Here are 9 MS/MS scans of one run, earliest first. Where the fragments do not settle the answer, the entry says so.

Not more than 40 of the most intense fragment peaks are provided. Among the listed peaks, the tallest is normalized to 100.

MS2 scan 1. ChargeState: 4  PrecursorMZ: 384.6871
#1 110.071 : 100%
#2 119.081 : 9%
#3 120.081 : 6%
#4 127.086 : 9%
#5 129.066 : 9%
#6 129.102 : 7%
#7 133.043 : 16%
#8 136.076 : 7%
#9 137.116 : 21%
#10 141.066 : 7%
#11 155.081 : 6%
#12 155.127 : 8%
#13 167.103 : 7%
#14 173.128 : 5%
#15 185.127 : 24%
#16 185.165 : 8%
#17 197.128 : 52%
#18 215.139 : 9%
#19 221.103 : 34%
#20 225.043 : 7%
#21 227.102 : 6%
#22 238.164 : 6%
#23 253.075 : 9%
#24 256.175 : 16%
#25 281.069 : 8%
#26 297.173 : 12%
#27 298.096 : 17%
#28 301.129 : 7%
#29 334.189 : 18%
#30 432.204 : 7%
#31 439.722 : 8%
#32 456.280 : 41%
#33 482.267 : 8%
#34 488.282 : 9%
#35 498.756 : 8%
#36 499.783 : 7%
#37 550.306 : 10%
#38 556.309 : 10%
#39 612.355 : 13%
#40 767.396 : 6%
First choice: ELC[Carbamidomethyl]HTQSSHASLR[Label:13C(6)15N(4)] (likely, 80%)
What each peak is:
#1 110.071 : 100% <H immonium>
#2 119.081 : 9% <?>
#3 120.081 : 6% <?>
#4 127.086 : 9% <?>
#5 129.066 : 9% <?>
#6 129.102 : 7% <?>
#7 133.043 : 16% <C(cam) immonium>
#8 136.076 : 7% <?>
#9 137.116 : 21% <?>
#10 141.066 : 7% <?>
#11 155.081 : 6% <?>
#12 155.127 : 8% <?>
#13 167.103 : 7% <?>
#14 173.128 : 5% <?>
#15 185.127 : 24% <y1>
#16 185.165 : 8% <?>
#17 197.128 : 52% <?>
#18 215.139 : 9% <a2>
#19 221.103 : 34% <?>
#20 225.043 : 7% <?>
#21 227.102 : 6% <?>
#22 238.164 : 6% <?>
#23 253.075 : 9% <?>
#24 256.175 : 16% <?>
#25 281.069 : 8% <?>
#26 297.173 : 12% <y5 2+>
#27 298.096 : 17% <?>
#28 301.129 : 7% <?>
#29 334.189 : 18% <?>
#30 432.204 : 7% <?>
#31 439.722 : 8% <y8-NH3 2+>
#32 456.280 : 41% <y4>
#33 482.267 : 8% <?>
#34 488.282 : 9% <?>
#35 498.756 : 8% <y9 2+>
#36 499.783 : 7% <?>
#37 550.306 : 10% <?>
#38 556.309 : 10% <?>
#39 612.355 : 13% <?>
#40 767.396 : 6% <y7>

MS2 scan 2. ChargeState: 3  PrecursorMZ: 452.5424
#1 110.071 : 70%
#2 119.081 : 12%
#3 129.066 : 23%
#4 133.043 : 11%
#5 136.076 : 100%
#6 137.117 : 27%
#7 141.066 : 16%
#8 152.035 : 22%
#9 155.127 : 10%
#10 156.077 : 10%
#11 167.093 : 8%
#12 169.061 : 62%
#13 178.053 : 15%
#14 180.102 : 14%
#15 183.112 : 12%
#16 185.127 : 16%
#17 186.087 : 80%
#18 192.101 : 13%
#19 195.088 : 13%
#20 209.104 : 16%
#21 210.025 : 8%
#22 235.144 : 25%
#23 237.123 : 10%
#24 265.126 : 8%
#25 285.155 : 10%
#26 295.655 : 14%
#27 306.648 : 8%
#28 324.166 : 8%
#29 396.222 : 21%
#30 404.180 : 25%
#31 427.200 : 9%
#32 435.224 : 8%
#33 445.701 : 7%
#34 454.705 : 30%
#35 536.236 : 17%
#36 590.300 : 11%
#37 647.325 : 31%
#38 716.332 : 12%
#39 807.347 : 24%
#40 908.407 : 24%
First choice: GQVYTC[Carbamidomethyl]GHGPGGR[Label:13C(6)15N(4)] (confident, 99%)
Mods: carbamidomethylation on C6 and a heavy SILAC label on R13
Backbone bonds with an ion: 8 of 12
Residues whose order the peaks leave open: G1-Q2, H8-G9, P10-G12
What each peak is:
#1 110.071 : 70% <H immonium>
#2 119.081 : 12% <?>
#3 129.066 : 23% <?>
#4 133.043 : 11% <C(cam) immonium>
#5 136.076 : 100% <Y immonium>
#6 137.117 : 27% <?>
#7 141.066 : 16% <?>
#8 152.035 : 22% <?>
#9 155.127 : 10% <?>
#10 156.077 : 10% <?>
#11 167.093 : 8% <int(GH-CO)>
#12 169.061 : 62% <b2-NH3>
#13 178.053 : 15% <?>
#14 180.102 : 14% <?>
#15 183.112 : 12% <?>
#16 185.127 : 16% <y1>
#17 186.087 : 80% <b2>
#18 192.101 : 13% <?>
#19 195.088 : 13% <int(GH)>
#20 209.104 : 16% <?>
#21 210.025 : 8% <?>
#22 235.144 : 25% <?>
#23 237.123 : 10% <?>
#24 265.126 : 8% <?>
#25 285.155 : 10% <b3>
#26 295.655 : 14% <y6 2+>
#27 306.648 : 8% <?>
#28 324.166 : 8% <y7 2+>
#29 396.222 : 21% <y4>
#30 404.180 : 25% <y8 2+>
#31 427.200 : 9% <?>
#32 435.224 : 8% <?>
#33 445.701 : 7% <y9-H2O 2+>
#34 454.705 : 30% <y9 2+>
#35 536.236 : 17% <y10 2+>
#36 590.300 : 11% <y6>
#37 647.325 : 31% <y7>
#38 716.332 : 12% <?>
#39 807.347 : 24% <y8>
#40 908.407 : 24% <y9>

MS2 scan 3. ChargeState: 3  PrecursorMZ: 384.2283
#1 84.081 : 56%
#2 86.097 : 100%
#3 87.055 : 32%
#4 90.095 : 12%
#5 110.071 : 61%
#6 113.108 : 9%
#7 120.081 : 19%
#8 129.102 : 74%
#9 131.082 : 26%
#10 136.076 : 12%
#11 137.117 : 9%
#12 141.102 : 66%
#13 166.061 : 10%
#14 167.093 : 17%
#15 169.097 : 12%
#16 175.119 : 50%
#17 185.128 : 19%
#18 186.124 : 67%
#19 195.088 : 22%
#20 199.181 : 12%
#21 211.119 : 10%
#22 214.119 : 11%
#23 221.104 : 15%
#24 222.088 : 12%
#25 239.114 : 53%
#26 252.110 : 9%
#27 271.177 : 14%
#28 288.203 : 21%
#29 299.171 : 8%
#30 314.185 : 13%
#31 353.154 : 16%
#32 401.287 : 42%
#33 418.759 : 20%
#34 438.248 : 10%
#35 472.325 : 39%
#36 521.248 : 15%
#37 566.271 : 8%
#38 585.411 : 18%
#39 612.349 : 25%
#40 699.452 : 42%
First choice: [Carbamidomethyl]-GVTHNIALLR (likely, 70%)
What each peak is:
#1 84.081 : 56% <?>
#2 86.097 : 100% <L/I immonium>
#3 87.055 : 32% <a1>
#4 90.095 : 12% <?>
#5 110.071 : 61% <H immonium>
#6 113.108 : 9% <?>
#7 120.081 : 19% <?>
#8 129.102 : 74% <?>
#9 131.082 : 26% <?>
#10 136.076 : 12% <?>
#11 137.117 : 9% <?>
#12 141.102 : 66% <?>
#13 166.061 : 10% <?>
#14 167.093 : 17% <?>
#15 169.097 : 12% <?>
#16 175.119 : 50% <y1>
#17 185.128 : 19% <int(IA)>
#18 186.124 : 67% <a2>
#19 195.088 : 22% <?>
#20 199.181 : 12% <?>
#21 211.119 : 10% <int(TH-CO)>
#22 214.119 : 11% <b2>
#23 221.104 : 15% <int(TH-H2O)>
#24 222.088 : 12% <?>
#25 239.114 : 53% <int(TH)>
#26 252.110 : 9% <int(HN)>
#27 271.177 : 14% <y2-NH3>
#28 288.203 : 21% <y2>
#29 299.171 : 8% <int(NIA)>
#30 314.185 : 13% <?>
#31 353.154 : 16% <?>
#32 401.287 : 42% <y3>
#33 418.759 : 20% <y7 2+>
#34 438.248 : 10% <?>
#35 472.325 : 39% <y4>
#36 521.248 : 15% <?>
#37 566.271 : 8% <b5>
#38 585.411 : 18% <y5>
#39 612.349 : 25% <?>
#40 699.452 : 42% <y6>

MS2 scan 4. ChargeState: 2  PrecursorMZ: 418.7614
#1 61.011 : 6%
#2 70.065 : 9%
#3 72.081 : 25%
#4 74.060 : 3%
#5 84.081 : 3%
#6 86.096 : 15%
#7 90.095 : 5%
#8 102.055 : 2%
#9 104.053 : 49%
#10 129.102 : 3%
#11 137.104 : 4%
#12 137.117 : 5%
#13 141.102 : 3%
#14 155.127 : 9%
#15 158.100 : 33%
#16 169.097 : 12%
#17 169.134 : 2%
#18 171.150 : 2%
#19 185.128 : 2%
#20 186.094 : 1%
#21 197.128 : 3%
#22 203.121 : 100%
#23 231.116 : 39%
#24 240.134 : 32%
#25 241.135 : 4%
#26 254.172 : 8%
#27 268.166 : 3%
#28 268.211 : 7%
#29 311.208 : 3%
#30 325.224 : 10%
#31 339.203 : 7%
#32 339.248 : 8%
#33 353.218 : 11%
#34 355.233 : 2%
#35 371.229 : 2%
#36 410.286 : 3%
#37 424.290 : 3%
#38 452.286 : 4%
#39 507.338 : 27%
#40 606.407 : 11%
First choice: MVVPAALK[Label:13C(6)15N(2)] (confident, 99%)
Mods: a heavy SILAC label on K8
Backbone bonds with an ion: 6 of 7
Residues whose order the peaks leave open: M1-V2
What each peak is:
#1 61.011 : 6% <?>
#2 70.065 : 9% <P immonium>
#3 72.081 : 25% <V immonium>
#4 74.060 : 3% <?>
#5 84.081 : 3% <?>
#6 86.096 : 15% <L/I immonium>
#7 90.095 : 5% <?>
#8 102.055 : 2% <?>
#9 104.053 : 49% <M immonium>
#10 129.102 : 3% <?>
#11 137.104 : 4% <?>
#12 137.117 : 5% <y1-H2O>
#13 141.102 : 3% <int(PA-CO)>
#14 155.127 : 9% <y1>
#15 158.100 : 33% <?>
#16 169.097 : 12% <int(PA)>
#17 169.134 : 2% <int(VP-CO)>
#18 171.150 : 2% <?>
#19 185.128 : 2% <int(AL)>
#20 186.094 : 1% <?>
#21 197.128 : 3% <int(VP)>
#22 203.121 : 100% <a2>
#23 231.116 : 39% <b2>
#24 240.134 : 32% <int(PAA)>
#25 241.135 : 4% <?>
#26 254.172 : 8% <y5 2+>
#27 268.166 : 3% <int(VPA)>
#28 268.211 : 7% <y2>
#29 311.208 : 3% <?>
#30 325.224 : 10% <?>
#31 339.203 : 7% <int(VPAA)>
#32 339.248 : 8% <y3>
#33 353.218 : 11% <int(PAAL)>
#34 355.233 : 2% <?>
#35 371.229 : 2% <?>
#36 410.286 : 3% <y4>
#37 424.290 : 3% <?>
#38 452.286 : 4% <?>
#39 507.338 : 27% <y5>
#40 606.407 : 11% <y6>

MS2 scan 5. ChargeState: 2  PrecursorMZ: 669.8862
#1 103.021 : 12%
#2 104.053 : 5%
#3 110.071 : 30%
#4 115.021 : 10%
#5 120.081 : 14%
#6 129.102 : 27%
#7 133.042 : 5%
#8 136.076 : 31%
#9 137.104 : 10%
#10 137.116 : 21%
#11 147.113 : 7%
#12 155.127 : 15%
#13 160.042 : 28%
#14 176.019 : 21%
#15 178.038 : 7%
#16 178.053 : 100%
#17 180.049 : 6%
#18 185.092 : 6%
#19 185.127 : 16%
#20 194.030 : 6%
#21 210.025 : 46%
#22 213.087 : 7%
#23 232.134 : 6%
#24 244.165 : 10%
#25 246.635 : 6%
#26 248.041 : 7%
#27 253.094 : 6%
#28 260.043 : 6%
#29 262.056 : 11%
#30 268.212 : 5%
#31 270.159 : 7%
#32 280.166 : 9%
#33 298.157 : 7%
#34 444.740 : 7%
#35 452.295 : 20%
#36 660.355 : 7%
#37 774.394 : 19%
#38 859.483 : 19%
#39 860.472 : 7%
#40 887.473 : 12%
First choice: R[Label:13C(6)15N(4)]MPPPANLPSLK[Label:13C(6)15N(2)] (confident, 99%)
Mods: a heavy SILAC label on R1 and a heavy SILAC label on K12
Backbone bonds with an ion: 6 of 11
Residues whose order the peaks leave open: R1-M2, P3-A6, P9-S10
What each peak is:
#1 103.021 : 12% <?>
#2 104.053 : 5% <M immonium>
#3 110.071 : 30% <?>
#4 115.021 : 10% <?>
#5 120.081 : 14% <?>
#6 129.102 : 27% <?>
#7 133.042 : 5% <?>
#8 136.076 : 31% <?>
#9 137.104 : 10% <?>
#10 137.116 : 21% <y1-H2O>
#11 147.113 : 7% <?>
#12 155.127 : 15% <y1>
#13 160.042 : 28% <?>
#14 176.019 : 21% <?>
#15 178.038 : 7% <?>
#16 178.053 : 100% <?>
#17 180.049 : 6% <?>
#18 185.092 : 6% <?>
#19 185.127 : 16% <?>
#20 194.030 : 6% <?>
#21 210.025 : 46% <?>
#22 213.087 : 7% <?>
#23 232.134 : 6% <?>
#24 244.165 : 10% <?>
#25 246.635 : 6% <?>
#26 248.041 : 7% <?>
#27 253.094 : 6% <?>
#28 260.043 : 6% <?>
#29 262.056 : 11% <?>
#30 268.212 : 5% <y2>
#31 270.159 : 7% <a2>
#32 280.166 : 9% <?>
#33 298.157 : 7% <b2>
#34 444.740 : 7% <?>
#35 452.295 : 20% <y4>
#36 660.355 : 7% <b6>
#37 774.394 : 19% <b7>
#38 859.483 : 19% <a8>
#39 860.472 : 7% <?>
#40 887.473 : 12% <b8>

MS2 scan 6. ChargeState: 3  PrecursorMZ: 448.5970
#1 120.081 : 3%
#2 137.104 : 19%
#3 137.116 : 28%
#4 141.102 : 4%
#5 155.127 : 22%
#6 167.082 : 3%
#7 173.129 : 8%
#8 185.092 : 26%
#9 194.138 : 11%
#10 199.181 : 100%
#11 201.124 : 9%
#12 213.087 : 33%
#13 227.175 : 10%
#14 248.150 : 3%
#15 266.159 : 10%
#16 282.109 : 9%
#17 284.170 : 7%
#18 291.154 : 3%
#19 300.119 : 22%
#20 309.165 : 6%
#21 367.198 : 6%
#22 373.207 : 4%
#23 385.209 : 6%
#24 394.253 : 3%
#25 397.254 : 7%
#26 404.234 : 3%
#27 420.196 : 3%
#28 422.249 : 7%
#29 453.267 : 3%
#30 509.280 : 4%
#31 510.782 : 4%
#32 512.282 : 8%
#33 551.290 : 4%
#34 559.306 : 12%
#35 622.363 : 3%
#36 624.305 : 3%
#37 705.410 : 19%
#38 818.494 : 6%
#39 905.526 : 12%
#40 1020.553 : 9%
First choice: LIPDSIGK[Label:13C(6)15N(2)]DIEK[Label:13C(6)15N(2)] (confident, 99%)
Mods: a heavy SILAC label on K8 and a heavy SILAC label on K12
Backbone bonds with an ion: 9 of 11
Residues whose order the peaks leave open: G7-K8
What each peak is:
#1 120.081 : 3% <?>
#2 137.104 : 19% <?>
#3 137.116 : 28% <y1-H2O>
#4 141.102 : 4% <?>
#5 155.127 : 22% <y1>
#6 167.082 : 3% <?>
#7 173.129 : 8% <int(SI-CO)>
#8 185.092 : 26% <int(PD-CO)>
#9 194.138 : 11% <int(GK[Label:13C(6)15N(2)])>
#10 199.181 : 100% <a2>
#11 201.124 : 9% <int(SI)>
#12 213.087 : 33% <int(PD)>
#13 227.175 : 10% <b2>
#14 248.150 : 3% <?>
#15 266.159 : 10% <y2-H2O>
#16 282.109 : 9% <int(PDS-H2O)>
#17 284.170 : 7% <y2>
#18 291.154 : 3% <?>
#19 300.119 : 22% <int(PDS)>
#20 309.165 : 6% <int(GK[Label:13C(6)15N(2)]D)>
#21 367.198 : 6% <?>
#22 373.207 : 4% <y10 3+>
#23 385.209 : 6% <?>
#24 394.253 : 3% <int(SIGK[Label:13C(6)15N(2)])>
#25 397.254 : 7% <y3>
#26 404.234 : 3% <?>
#27 420.196 : 3% <?>
#28 422.249 : 7% <int(IGK[Label:13C(6)15N(2)]D)>
#29 453.267 : 3% <y8 2+>
#30 509.280 : 4% <?>
#31 510.782 : 4% <y9 2+>
#32 512.282 : 8% <y4>
#33 551.290 : 4% <?>
#34 559.306 : 12% <y10 2+>
#35 622.363 : 3% <?>
#36 624.305 : 3% <?>
#37 705.410 : 19% <y6>
#38 818.494 : 6% <y7>
#39 905.526 : 12% <y8>
#40 1020.553 : 9% <y9>

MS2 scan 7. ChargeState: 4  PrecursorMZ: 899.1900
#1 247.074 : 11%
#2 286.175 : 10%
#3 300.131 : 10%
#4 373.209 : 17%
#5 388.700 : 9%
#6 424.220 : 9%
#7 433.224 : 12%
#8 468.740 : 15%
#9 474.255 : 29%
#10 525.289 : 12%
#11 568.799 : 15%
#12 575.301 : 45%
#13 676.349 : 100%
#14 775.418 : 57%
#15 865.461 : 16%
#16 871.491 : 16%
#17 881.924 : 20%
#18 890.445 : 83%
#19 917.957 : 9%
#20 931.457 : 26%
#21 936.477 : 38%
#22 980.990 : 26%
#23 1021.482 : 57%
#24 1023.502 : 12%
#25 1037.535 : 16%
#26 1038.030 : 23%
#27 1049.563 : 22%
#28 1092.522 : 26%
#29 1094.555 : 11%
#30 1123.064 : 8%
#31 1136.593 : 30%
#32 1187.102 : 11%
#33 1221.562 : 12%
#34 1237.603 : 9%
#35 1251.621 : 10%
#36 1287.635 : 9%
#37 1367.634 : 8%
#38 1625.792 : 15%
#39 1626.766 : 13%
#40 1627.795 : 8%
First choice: TER[Label:13C(6)15N(4)]PVNSAALSPNYDHVVLGGGQEAMDVTTTSTR[Label:13C(6)15N(4)] (confident, 99%)
Mods: a heavy SILAC label on R3 and a heavy SILAC label on R34
Backbone bonds with an ion: 21 of 33
Residues whose order the peaks leave open: T1-A8, P12-D15, T33-R34
What each peak is:
#1 247.074 : 11% <int(MD)>
#2 286.175 : 10% <y2>
#3 300.131 : 10% <int(GGGQ)>
#4 373.209 : 17% <y3>
#5 388.700 : 9% <b7-H2O 2+>
#6 424.220 : 9% <b8-H2O 2+>
#7 433.224 : 12% <b8 2+>
#8 468.740 : 15% <b9 2+>
#9 474.255 : 29% <y4>
#10 525.289 : 12% <b10 2+>
#11 568.799 : 15% <b11 2+>
#12 575.301 : 45% <y5>
#13 676.349 : 100% <y6>
#14 775.418 : 57% <y7>
#15 865.461 : 16% <?>
#16 871.491 : 16% <?>
#17 881.924 : 20% <b16 2+>
#18 890.445 : 83% <y8>
#19 917.957 : 9% <?>
#20 931.457 : 26% <b17 2+>
#21 936.477 : 38% <b9>
#22 980.990 : 26% <b18 2+>
#23 1021.482 : 57% <y9>
#24 1023.502 : 12% <?>
#25 1037.535 : 16% <b19 2+>
#26 1038.030 : 23% <b19 2+ iso1>
#27 1049.563 : 22% <b10>
#28 1092.522 : 26% <y10>
#29 1094.555 : 11% <b21 2+>
#30 1123.064 : 8% <b22 2+>
#31 1136.593 : 30% <b11>
#32 1187.102 : 11% <b23 2+>
#33 1221.562 : 12% <y11>
#34 1237.603 : 9% <?>
#35 1251.621 : 10% <b24 2+>
#36 1287.635 : 9% <?>
#37 1367.634 : 8% <?>
#38 1625.792 : 15% <b15>
#39 1626.766 : 13% <?>
#40 1627.795 : 8% <?>

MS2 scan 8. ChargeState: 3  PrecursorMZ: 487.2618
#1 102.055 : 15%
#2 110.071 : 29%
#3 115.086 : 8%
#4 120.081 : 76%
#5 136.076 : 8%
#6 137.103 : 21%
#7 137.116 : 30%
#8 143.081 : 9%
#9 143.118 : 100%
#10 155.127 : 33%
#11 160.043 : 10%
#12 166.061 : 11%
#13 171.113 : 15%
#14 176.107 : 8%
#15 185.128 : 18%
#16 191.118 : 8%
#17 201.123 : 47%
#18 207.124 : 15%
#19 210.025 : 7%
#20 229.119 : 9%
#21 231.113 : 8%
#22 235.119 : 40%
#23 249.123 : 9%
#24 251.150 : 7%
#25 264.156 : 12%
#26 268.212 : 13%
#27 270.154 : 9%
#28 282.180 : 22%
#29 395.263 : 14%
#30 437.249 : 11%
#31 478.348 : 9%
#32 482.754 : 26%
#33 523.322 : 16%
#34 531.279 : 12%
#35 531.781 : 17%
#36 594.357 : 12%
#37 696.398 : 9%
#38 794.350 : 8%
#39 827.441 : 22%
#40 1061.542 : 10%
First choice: AVDIPHMDIEALK[Label:13C(6)15N(2)] (confident, 99%)
Mods: a heavy SILAC label on K13
Backbone bonds with an ion: 7 of 12
Residues whose order the peaks leave open: A1-V2, D3-I4, D8-A11
What each peak is:
#1 102.055 : 15% <E immonium>
#2 110.071 : 29% <H immonium>
#3 115.086 : 8% <?>
#4 120.081 : 76% <?>
#5 136.076 : 8% <?>
#6 137.103 : 21% <?>
#7 137.116 : 30% <y1-H2O>
#8 143.081 : 9% <?>
#9 143.118 : 100% <a2>
#10 155.127 : 33% <y1>
#11 160.043 : 10% <?>
#12 166.061 : 11% <?>
#13 171.113 : 15% <b2>
#14 176.107 : 8% <?>
#15 185.128 : 18% <?>
#16 191.118 : 8% <?>
#17 201.123 : 47% <?>
#18 207.124 : 15% <?>
#19 210.025 : 7% <?>
#20 229.119 : 9% <?>
#21 231.113 : 8% <?>
#22 235.119 : 40% <?>
#23 249.123 : 9% <?>
#24 251.150 : 7% <?>
#25 264.156 : 12% <?>
#26 268.212 : 13% <y2>
#27 270.154 : 9% <?>
#28 282.180 : 22% <y5-H2O 2+>
#29 395.263 : 14% <?>
#30 437.249 : 11% <?>
#31 478.348 : 9% <?>
#32 482.754 : 26% <y8 2+>
#33 523.322 : 16% <?>
#34 531.279 : 12% <y9 2+>
#35 531.781 : 17% <?>
#36 594.357 : 12% <?>
#37 696.398 : 9% <y6>
#38 794.350 : 8% <?>
#39 827.441 : 22% <y7>
#40 1061.542 : 10% <y9>

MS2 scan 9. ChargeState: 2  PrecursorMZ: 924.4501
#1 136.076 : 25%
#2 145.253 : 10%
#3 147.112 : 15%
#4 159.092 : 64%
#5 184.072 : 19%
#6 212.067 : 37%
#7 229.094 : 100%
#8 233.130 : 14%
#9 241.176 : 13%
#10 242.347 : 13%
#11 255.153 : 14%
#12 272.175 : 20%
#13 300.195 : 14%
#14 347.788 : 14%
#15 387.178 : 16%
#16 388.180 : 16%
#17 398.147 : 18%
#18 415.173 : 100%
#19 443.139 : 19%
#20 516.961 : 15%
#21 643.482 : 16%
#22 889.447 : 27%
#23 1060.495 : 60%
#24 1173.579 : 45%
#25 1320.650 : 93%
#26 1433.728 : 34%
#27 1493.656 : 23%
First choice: NNWIFIDEEQAFGVR[Label:13C(6)15N(4)] (probable, 90%)
Mods: a heavy SILAC label on R15
Backbone bonds with an ion: 5 of 14
Residues whose order the peaks leave open: D7-R15
What each peak is:
#1 136.076 : 25% <?>
#2 145.253 : 10% <?>
#3 147.112 : 15% <?>
#4 159.092 : 64% <W immonium>
#5 184.072 : 19% <?>
#6 212.067 : 37% <b2-NH3>
#7 229.094 : 100% <b2>
#8 233.130 : 14% <?>
#9 241.176 : 13% <?>
#10 242.347 : 13% <?>
#11 255.153 : 14% <?>
#12 272.175 : 20% <?>
#13 300.195 : 14% <?>
#14 347.788 : 14% <?>
#15 387.178 : 16% <a3>
#16 388.180 : 16% <?>
#17 398.147 : 18% <b3-NH3>
#18 415.173 : 100% <b3>
#19 443.139 : 19% <?>
#20 516.961 : 15% <?>
#21 643.482 : 16% <?>
#22 889.447 : 27% <?>
#23 1060.495 : 60% <y9>
#24 1173.579 : 45% <y10>
#25 1320.650 : 93% <y11>
#26 1433.728 : 34% <y12>
#27 1493.656 : 23% <?>

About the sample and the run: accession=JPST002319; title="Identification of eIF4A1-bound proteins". Taxonomy: Homo sapiens. The sample: strain: HEK293; material: cells; extract: streptavidin pulldown; silac mix: light naive cells vs heavy SBP-tagged eIF4A1-expressing cells. The digesting enzyme was trypsin. Which instrument? Q Exactive.